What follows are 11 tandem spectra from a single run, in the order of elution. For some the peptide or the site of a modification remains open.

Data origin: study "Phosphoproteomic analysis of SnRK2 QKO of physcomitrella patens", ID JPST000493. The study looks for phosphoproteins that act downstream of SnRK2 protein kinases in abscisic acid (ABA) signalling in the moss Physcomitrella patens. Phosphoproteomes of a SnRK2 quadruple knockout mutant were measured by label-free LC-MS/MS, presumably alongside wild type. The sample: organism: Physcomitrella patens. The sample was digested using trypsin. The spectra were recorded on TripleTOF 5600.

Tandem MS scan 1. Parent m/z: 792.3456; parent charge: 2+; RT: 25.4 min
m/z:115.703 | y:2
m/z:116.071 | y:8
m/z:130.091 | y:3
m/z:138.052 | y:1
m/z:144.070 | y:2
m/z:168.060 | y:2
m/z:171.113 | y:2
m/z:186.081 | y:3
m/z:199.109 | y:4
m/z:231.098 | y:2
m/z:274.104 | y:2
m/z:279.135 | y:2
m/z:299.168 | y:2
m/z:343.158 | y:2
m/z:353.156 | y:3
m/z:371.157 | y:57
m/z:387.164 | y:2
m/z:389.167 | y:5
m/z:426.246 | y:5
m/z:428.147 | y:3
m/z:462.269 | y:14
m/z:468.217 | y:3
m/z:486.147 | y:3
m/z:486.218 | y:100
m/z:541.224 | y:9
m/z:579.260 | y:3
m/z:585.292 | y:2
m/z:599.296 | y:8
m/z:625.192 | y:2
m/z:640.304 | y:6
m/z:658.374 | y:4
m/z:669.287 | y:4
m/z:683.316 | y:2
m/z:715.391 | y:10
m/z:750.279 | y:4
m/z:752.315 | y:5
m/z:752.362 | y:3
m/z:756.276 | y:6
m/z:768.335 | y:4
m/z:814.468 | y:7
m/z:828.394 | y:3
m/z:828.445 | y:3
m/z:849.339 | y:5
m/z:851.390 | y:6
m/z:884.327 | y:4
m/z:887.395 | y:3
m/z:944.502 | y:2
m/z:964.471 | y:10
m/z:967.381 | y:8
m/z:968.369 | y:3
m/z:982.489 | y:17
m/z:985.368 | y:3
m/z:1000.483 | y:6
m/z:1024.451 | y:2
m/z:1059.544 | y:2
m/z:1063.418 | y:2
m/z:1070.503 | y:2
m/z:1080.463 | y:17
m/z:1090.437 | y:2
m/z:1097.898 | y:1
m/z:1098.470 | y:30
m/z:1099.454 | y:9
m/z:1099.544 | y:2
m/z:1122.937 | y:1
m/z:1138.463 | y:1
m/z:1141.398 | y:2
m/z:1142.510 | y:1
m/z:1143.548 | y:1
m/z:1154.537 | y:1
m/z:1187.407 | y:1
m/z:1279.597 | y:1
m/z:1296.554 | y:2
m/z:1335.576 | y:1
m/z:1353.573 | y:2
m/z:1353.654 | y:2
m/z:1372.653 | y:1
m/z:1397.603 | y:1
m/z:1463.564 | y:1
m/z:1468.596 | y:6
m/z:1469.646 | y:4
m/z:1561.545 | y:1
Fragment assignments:
| m/z | ion |
|---|---|
| 116.07 | y1 |
| 231.10 | y2 |
| 389.17 | y4 |
| 486.22 | y5 |
| 599.30 | y6 |
| 828.39 | y8 |
| 1143.55 | y11 |
| 756.28 | b7 |
| 884.33 | b8 |
| 985.37 | b9 |
| 1098.47 | b10 |
| 1296.55 | b12 |
| 1353.57 | b13 |
| 1468.60 | b14 |
| 371.16 | y4-H2O |
| 468.22 | y5-H2O |
| 343.16 | b4-H3PO4 |
| 625.19 | b6-H2O |
| 887.40 | b9-H3PO4 |
| 967.38 | b9-H2O |
| 968.37 | b9-NH3 |
| 1000.48 | b10-H3PO4 |
| 1080.46 | b10-H2O |
| 1335.58 | b13-H2O |
Candidates:
1. VS(+79.97)SSSDLQTIPTGDP [speculative]
2. VSS(+79.97)SSDLQTIPTGDP [speculative]
3. VSSS(+79.97)SDLQTIPTGDP [speculative]
4. VSSSS(+79.97)DLQTIPTGDP [speculative]
The peaks do not settle the modification site.

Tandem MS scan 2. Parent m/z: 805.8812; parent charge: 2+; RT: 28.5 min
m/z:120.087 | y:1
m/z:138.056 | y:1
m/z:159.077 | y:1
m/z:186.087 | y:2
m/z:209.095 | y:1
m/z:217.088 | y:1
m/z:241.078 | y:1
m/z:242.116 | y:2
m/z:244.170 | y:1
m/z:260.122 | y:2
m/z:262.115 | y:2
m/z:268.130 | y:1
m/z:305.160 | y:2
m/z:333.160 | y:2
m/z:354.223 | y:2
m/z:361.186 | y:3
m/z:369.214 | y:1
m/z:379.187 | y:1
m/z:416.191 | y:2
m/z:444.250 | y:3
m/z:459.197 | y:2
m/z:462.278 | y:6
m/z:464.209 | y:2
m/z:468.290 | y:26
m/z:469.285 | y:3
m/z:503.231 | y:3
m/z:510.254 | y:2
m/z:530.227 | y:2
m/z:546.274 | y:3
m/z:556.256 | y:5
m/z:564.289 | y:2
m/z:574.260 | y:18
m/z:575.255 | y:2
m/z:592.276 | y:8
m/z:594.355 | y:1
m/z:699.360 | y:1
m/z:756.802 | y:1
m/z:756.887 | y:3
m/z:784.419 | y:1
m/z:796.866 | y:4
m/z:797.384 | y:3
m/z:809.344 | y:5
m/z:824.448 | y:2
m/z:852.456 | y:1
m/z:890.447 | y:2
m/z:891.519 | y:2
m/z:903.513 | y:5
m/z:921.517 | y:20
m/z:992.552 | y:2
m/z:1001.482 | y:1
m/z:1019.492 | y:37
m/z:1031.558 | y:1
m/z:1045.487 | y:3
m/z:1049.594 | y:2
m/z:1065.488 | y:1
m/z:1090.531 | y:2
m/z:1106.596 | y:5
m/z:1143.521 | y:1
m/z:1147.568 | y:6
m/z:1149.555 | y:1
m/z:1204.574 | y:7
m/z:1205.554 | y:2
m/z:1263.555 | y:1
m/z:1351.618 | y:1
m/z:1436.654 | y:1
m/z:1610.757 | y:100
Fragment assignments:
| m/z | ion |
|---|---|
| 468.29 | y4 |
| 809.34 | y7 |
| 1019.49 | y9 |
| 510.25 | y9 2+ |
| 1090.53 | y10 |
| 1147.57 | y11 |
| 1204.57 | y12 |
| 1351.62 | y13 |
| 159.08 | b2 |
| 260.12 | b3 |
| 464.21 | b5 |
| 592.28 | b7 |
| 1436.65 | b15 |
| 824.45 | y8-H3PO4 |
| 921.52 | y9-H3PO4 |
| 1001.48 | y9-H2O |
| 992.55 | y10-H3PO4 |
| 1049.59 | y11-H3PO4 |
| 1106.60 | y12-H3PO4 |
| 242.12 | b3-H2O |
| 503.23 | b6-H2O |
| 574.26 | b7-H2O |
| 1045.49 | b12-H3PO4 |
| 756.89 | parent-H3PO4 2+ |
| 796.87 | parent-H2O 2+ |
| 797.38 | parent-NH3 2+ |
| 1610.76 | parent |
| 186.09 | int. GGA |
| 369.21 | int. APLS |
Candidates:
1. TGTFGGAPLSSS(+79.97)PPVR [fair]
2. TGTFGGAPLS(+79.97)SSPPVR [speculative]
3. TGTFGGAPLSS(+79.97)SPPVR [speculative]
The peaks do not settle the modification site.

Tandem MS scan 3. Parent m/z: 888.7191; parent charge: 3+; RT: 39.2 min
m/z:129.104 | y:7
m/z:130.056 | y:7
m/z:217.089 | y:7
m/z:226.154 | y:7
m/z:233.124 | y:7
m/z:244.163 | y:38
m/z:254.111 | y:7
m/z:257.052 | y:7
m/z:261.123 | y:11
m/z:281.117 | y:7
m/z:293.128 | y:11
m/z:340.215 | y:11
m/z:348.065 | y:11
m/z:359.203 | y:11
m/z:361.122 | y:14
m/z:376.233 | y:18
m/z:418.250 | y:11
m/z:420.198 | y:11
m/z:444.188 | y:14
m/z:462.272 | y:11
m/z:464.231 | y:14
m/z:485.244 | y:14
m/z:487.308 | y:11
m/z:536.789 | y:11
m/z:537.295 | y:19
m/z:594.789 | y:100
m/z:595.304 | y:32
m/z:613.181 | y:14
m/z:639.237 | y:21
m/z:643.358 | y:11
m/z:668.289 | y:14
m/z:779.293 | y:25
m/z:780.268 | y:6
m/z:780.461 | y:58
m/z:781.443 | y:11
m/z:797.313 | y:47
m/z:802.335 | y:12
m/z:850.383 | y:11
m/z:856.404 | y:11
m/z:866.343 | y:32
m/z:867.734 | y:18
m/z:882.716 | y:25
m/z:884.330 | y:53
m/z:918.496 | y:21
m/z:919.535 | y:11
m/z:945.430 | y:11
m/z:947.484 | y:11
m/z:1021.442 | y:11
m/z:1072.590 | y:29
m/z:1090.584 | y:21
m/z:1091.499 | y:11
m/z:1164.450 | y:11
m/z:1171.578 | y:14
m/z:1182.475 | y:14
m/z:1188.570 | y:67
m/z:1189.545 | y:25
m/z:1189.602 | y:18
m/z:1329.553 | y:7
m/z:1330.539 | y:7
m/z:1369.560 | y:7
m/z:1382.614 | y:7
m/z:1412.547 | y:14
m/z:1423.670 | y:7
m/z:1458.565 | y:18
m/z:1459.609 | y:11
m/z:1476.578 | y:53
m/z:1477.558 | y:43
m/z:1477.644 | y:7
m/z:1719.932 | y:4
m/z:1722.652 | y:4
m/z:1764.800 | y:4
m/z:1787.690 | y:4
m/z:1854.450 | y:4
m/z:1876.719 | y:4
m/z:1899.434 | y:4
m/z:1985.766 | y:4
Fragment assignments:
| m/z | ion |
|---|---|
| 244.16 | y2 |
| 780.46 | y8 |
| 1091.50 | y11 |
| 1188.57 | y12 |
| 594.79 | y12 2+ |
| 639.24 | b6 |
| 797.31 | b8 |
| 884.33 | b9 |
| 1182.48 | b13 |
| 1329.55 | b14 |
| 1476.58 | b15 |
| 226.15 | y2-H2O |
| 1090.58 | y12-H3PO4 |
| 361.12 | b4-H2O |
| 779.29 | b8-H2O |
| 866.34 | b9-H2O |
| 1164.45 | b13-H2O |
| 1458.57 | b15-H2O |
| 882.72 | parent-H2O 3+ |
| 261.12 | int. PY |
Candidates:
1. M(+15.99)GSSPYGTSPGGSFM(+15.99)PGSS(+79.97)PPVGSVPK [fair]
2. M(+15.99)GSSPYGTSPGGSFM(+15.99)PGS(+79.97)SPPVGSVPK [speculative]
The peaks do not settle the modification site.

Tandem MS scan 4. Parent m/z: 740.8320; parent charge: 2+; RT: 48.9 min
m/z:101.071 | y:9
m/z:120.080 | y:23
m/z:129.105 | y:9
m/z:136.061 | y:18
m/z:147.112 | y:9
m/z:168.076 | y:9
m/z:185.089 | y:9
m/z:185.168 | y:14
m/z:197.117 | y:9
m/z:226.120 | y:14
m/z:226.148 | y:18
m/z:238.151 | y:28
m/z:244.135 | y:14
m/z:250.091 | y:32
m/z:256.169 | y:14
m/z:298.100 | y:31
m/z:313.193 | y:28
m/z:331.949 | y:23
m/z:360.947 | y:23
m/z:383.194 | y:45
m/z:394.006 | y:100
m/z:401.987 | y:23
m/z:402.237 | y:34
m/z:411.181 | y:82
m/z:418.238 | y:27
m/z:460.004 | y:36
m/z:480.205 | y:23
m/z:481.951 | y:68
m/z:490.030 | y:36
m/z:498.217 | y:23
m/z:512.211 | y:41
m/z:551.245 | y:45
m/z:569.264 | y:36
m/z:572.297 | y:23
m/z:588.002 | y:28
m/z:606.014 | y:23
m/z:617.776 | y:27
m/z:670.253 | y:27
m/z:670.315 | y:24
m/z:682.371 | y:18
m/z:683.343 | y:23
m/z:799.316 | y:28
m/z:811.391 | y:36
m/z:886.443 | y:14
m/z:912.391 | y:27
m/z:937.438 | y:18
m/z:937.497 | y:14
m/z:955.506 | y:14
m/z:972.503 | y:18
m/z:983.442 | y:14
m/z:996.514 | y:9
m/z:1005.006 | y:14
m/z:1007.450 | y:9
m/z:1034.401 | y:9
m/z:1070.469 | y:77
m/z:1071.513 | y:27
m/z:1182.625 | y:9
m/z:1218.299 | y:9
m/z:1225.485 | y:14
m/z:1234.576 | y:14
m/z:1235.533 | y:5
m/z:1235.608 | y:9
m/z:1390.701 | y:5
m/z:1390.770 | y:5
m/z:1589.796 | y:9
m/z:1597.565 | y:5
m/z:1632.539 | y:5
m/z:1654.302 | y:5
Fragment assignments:
| m/z | ion |
|---|---|
| 147.11 | y1 |
| 512.21 | y4 |
| 799.32 | y7 |
| 912.39 | y8 |
| 983.44 | y9 |
| 1070.47 | y10 |
| 298.10 | b3 |
| 411.18 | b4 |
| 498.22 | b5 |
| 569.26 | b6 |
| 811.39 | b8 |
| 313.19 | y3-H3PO4 |
| 572.30 | y6-H3PO4 |
| 972.50 | y10-H3PO4 |
| 480.21 | b5-H2O |
| 551.25 | b6-H2O |
| 383.19 | a4 |
| 101.07 | Imm-Q |
Candidates:
1. (-17.03)-QADISALESATPS(+79.97)K [fair]
2. (-17.03)-QADISALESAT(+79.97)PSK [speculative]
The peaks do not settle the modification site.

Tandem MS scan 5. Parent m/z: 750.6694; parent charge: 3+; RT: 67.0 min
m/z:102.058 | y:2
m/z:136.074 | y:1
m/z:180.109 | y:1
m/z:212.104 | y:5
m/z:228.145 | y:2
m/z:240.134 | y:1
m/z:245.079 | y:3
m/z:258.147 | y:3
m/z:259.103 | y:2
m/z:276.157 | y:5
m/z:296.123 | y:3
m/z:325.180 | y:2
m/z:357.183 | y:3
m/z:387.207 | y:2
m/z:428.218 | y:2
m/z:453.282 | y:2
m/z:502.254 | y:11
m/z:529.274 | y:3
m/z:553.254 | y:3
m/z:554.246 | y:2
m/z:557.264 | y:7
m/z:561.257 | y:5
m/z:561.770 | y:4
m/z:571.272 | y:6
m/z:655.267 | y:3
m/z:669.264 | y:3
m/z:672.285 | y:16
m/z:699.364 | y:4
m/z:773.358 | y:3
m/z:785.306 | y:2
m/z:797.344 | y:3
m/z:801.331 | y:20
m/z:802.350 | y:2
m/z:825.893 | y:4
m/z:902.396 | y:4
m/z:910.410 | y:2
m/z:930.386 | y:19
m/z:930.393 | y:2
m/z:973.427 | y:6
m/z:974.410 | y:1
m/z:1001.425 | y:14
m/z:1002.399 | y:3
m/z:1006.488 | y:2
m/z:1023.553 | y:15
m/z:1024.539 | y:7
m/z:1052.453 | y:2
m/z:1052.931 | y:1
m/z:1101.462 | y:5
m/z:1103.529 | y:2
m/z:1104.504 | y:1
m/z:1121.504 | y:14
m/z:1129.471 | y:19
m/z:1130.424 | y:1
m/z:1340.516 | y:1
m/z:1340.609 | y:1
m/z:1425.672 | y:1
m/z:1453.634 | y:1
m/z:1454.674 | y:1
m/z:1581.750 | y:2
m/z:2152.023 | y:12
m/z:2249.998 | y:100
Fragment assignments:
| m/z | ion |
|---|---|
| 276.16 | y2 |
| 502.25 | y4 |
| 797.34 | y6 |
| 910.41 | y7 |
| 1121.50 | y9 |
| 561.26 | y9 2+ |
| 228.15 | b2 |
| 357.18 | b3 |
| 428.22 | b4 |
| 557.26 | b5 |
| 672.29 | b6 |
| 801.33 | b7 |
| 930.39 | b8 |
| 1001.43 | b9 |
| 1129.47 | b10 |
| 1453.63 | b13 |
| 1581.75 | b14 |
| 1052.45 | b18 2+ |
| 258.15 | y2-H2O |
| 571.27 | y5-H3PO4 |
| 699.36 | y6-H3PO4 |
| 1023.55 | y9-H3PO4 |
| 1103.53 | y9-H2O |
| 1104.50 | y9-NH3 |
| 655.27 | b6-NH3 |
| 825.89 | b15-H3PO4 2+ |
| 212.10 | int. PN |
| 453.28 | int. PNLK |
Candidates:
1. RAEAEDEEAQPNLKS(+79.97)PEEK [firm]

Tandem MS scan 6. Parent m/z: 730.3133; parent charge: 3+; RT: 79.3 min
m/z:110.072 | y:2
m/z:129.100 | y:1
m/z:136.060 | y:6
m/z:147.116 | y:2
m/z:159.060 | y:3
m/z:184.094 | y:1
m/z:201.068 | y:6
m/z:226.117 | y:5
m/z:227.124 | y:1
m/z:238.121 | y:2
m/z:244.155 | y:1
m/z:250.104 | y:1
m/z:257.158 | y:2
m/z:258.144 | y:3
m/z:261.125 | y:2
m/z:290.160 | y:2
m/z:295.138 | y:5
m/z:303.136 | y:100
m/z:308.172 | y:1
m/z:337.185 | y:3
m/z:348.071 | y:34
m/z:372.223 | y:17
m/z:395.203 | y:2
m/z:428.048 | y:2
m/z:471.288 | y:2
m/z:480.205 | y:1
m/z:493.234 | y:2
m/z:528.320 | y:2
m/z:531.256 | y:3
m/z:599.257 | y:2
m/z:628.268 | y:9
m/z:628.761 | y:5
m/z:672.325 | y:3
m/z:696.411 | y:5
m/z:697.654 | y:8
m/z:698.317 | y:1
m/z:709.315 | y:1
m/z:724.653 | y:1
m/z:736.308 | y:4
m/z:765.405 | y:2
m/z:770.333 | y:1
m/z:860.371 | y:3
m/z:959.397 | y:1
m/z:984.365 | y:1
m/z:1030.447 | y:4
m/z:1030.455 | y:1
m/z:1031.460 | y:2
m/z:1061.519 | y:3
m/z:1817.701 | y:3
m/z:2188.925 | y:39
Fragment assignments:
| m/z | ion |
|---|---|
| 372.22 | y3 |
| 471.29 | y4 |
| 528.32 | y5 |
| 696.41 | y7 |
| 1061.52 | y10 |
| 531.26 | y10 2+ |
| 308.17 | b3 |
| 395.20 | b4 |
| 599.26 | b6 |
| 736.31 | b7 |
| 1817.70 | b18 |
| 129.10 | y1-H2O |
| 258.14 | y2-NH3 |
| 290.16 | b3-H2O |
| 672.33 | b7-CH4SO |
| 959.40 | b10-H3PO4 |
| 480.21 | b10-H3PO4 2+ |
| 1030.46 | b11-H3PO4 |
| 860.37 | b18-H3PO4 2+ |
| 697.65 | parent-H3PO4 3+ |
| 2188.93 | parent |
| 226.12 | int. PAG |
| 110.07 | Imm-H |
Candidates:
1. GLHSGM(+15.99)HPGS(+79.97)APTS(+79.97)PAGVPQK [good]
2. GLHSGM(+15.99)HPGS(+79.97)APT(+79.97)SPAGVPQK [speculative]
The peaks do not settle the modification site.

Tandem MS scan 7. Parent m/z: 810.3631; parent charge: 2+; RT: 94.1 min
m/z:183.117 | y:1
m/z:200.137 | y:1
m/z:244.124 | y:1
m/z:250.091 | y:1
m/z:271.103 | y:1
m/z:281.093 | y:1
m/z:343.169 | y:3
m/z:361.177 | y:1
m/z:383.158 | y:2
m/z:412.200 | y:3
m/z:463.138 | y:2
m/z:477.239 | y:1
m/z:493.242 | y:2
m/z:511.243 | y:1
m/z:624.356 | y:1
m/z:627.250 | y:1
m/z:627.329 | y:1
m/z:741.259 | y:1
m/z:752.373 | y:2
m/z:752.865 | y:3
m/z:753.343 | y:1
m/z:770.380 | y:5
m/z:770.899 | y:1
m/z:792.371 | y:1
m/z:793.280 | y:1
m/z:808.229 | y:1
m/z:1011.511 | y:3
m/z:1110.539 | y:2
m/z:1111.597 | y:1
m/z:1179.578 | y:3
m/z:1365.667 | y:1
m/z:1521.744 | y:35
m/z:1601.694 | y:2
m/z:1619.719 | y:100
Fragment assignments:
| m/z | ion |
|---|---|
| 493.24 | y5 |
| 1110.54 | y11 |
| 343.17 | b3 |
| 1179.58 | y12-H3PO4 |
| 412.20 | b4-H3PO4 |
| 624.36 | b6-H3PO4 |
| 1619.72 | parent |
Candidates:
1. RADS(+79.97)VLQGGYSSSGR [good]

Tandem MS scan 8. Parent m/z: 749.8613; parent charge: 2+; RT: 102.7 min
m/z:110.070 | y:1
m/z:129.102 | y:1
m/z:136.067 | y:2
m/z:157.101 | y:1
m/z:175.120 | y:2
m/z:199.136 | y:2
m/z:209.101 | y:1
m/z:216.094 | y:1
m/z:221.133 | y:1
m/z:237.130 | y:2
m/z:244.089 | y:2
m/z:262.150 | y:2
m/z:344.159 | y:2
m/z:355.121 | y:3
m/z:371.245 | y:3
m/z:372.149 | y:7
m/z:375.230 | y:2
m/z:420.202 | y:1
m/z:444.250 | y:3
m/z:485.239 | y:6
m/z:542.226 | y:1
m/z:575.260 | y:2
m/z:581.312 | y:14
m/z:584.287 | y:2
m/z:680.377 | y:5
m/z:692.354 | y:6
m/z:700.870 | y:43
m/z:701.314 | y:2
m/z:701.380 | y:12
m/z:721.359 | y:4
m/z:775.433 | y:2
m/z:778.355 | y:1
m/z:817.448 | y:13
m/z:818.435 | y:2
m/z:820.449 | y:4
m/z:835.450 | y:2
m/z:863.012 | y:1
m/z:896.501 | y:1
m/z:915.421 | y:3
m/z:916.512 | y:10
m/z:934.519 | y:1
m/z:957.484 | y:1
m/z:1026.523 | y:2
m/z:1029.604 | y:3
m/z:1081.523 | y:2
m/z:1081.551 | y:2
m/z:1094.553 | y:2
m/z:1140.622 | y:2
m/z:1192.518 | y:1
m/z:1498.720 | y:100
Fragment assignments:
| m/z | ion |
|---|---|
| 175.12 | y1 |
| 262.15 | y2 |
| 375.23 | y3 |
| 542.23 | y4 |
| 778.36 | y6 |
| 915.42 | y7 |
| 244.09 | b2 |
| 372.15 | b3 |
| 485.24 | b4 |
| 721.36 | b6 |
| 957.48 | b8 |
| 444.25 | y4-H3PO4 |
| 581.31 | y5-H3PO4 |
| 680.38 | y6-H3PO4 |
| 817.45 | y7-H3PO4 |
| 916.51 | y8-H3PO4 |
| 1029.60 | y9-H3PO4 |
| 355.12 | b3-NH3 |
| 1026.52 | b9-H3PO4 |
| 216.09 | a2 |
| 344.16 | a3 |
| 700.87 | parent-H3PO4 2+ |
| 110.07 | Imm-H |
Candidates:
1. NEQLVHVHS(+79.97)LSR [firm]

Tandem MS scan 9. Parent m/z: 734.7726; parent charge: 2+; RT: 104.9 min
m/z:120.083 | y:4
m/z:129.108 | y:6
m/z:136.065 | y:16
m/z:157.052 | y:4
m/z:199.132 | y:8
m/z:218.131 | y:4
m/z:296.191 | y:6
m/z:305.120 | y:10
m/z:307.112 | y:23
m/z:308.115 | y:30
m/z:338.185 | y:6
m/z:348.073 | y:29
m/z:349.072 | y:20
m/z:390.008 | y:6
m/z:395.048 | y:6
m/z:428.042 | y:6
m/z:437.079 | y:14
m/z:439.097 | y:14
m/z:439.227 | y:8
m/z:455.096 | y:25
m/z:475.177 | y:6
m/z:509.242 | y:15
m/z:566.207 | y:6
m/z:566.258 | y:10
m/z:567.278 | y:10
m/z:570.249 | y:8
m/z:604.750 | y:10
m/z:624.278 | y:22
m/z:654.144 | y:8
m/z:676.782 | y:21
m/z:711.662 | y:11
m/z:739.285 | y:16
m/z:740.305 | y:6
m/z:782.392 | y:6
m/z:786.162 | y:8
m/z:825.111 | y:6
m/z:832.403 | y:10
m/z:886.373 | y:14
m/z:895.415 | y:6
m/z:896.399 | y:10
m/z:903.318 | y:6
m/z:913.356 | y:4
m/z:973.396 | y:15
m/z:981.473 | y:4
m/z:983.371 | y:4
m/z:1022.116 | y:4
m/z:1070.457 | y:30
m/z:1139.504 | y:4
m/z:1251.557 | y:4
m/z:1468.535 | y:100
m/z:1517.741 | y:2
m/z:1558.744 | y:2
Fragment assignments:
| m/z | ion |
|---|---|
| 338.19 | y2 |
| 509.24 | y4 |
| 624.28 | y5 |
| 886.37 | y7 |
| 973.40 | y8 |
| 1070.46 | y9 |
| 570.25 | y10-H3PO4 2+ |
| 1468.54 | parent |
| 120.08 | Imm-F |
Candidates:
1. GSSS(+79.97)PSFDDGNYR [good]

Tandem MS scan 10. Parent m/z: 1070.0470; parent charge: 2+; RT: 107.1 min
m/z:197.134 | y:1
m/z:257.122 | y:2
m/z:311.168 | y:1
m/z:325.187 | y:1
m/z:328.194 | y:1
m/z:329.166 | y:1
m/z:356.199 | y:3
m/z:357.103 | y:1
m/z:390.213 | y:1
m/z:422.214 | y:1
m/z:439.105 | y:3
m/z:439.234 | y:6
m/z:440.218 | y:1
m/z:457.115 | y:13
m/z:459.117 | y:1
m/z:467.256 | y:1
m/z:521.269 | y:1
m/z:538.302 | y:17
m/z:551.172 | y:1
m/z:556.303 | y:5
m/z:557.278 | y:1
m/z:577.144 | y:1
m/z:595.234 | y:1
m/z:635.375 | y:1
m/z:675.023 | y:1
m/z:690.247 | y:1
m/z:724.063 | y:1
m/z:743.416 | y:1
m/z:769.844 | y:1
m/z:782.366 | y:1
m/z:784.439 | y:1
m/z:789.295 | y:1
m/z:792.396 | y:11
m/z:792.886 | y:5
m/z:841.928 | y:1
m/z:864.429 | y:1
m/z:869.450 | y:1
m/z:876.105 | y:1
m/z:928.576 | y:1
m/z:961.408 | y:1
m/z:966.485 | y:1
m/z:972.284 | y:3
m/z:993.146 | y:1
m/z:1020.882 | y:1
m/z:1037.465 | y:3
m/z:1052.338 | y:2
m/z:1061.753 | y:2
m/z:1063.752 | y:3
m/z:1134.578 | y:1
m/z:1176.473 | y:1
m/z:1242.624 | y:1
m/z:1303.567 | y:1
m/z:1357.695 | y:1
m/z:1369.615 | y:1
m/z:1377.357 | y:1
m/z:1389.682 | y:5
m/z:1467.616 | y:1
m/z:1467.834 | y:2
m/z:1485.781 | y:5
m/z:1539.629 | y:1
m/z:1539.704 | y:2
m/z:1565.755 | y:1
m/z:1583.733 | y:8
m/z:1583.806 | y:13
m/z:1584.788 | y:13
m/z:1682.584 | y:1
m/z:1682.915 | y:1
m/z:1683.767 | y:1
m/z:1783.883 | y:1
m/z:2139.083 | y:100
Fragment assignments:
| m/z | ion |
|---|---|
| 966.49 | y9 |
| 1134.58 | y11 |
| 1389.68 | y14 |
| 1583.81 | y16 |
| 792.40 | y16 2+ |
| 841.93 | y17 2+ |
| 1783.88 | y18 |
| 257.12 | b3 |
| 356.20 | b4 |
| 556.30 | b6 |
| 1485.78 | y16-H3PO4 |
| 1565.76 | y16-H2O |
| 743.42 | y16-H3PO4 2+ |
| 439.23 | b5-H2O |
| 440.22 | b5-NH3 |
| 538.30 | b6-H2O |
| 2139.08 | parent |
Candidates:
1. AGQVTVPPPSAPAAATKPSS(+79.97)PK [tentative]
2. AGQVTVPPPSAPAAATKPS(+79.97)SPK [speculative]
3. AGQVTVPPPSAPAAAT(+79.97)KPSSPK [speculative]
The peaks do not settle the modification site.

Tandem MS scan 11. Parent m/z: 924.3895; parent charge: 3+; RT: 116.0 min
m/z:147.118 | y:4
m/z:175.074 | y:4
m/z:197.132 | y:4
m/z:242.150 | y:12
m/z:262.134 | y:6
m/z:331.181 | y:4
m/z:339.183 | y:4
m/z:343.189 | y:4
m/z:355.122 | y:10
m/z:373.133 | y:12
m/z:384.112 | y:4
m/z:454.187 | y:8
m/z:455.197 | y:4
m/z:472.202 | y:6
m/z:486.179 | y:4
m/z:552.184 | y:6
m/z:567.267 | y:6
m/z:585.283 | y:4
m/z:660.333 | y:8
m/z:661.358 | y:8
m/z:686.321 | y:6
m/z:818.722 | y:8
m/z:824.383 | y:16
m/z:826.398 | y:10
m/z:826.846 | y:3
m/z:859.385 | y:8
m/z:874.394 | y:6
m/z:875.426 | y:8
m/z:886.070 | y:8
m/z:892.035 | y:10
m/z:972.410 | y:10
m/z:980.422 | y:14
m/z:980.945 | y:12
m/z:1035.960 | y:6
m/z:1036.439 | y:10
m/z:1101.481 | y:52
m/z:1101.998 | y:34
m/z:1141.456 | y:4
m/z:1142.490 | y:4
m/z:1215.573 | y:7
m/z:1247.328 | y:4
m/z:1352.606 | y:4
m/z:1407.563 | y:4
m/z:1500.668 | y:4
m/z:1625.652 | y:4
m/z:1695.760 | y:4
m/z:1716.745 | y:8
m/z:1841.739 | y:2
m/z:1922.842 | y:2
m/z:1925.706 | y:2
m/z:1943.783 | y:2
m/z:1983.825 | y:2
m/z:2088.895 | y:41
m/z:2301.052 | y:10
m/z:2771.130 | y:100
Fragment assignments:
| m/z | ion |
|---|---|
| 262.13 | y2 |
| 660.33 | y6 |
| 686.32 | y12 2+ |
| 1500.67 | y13 |
| 1716.75 | y15 |
| 980.42 | y17 2+ |
| 2088.90 | y18 |
| 1101.48 | y19 2+ |
| 2301.05 | y20 |
| 343.19 | y3-H2O |
| 1036.44 | y18-NH3 2+ |
| 1142.49 | y20-NH3 2+ |
| 373.13 | b4-H3PO4 |
| 472.20 | b5-H3PO4 |
| 585.28 | b6-H3PO4 |
| 1035.96 | b19-H3PO4 2+ |
| 175.07 | a2 |
| 2771.13 | parent |
Candidates:
1. DSS(+79.97)TVIEQDSEERPAEEEGNQVDK [tentative]
2. DS(+79.97)STVIEQDSEERPAEEEGNQVDK [speculative]
3. DSST(+79.97)VIEQDSEERPAEEEGNQVDK [speculative]
The peaks do not settle the modification site.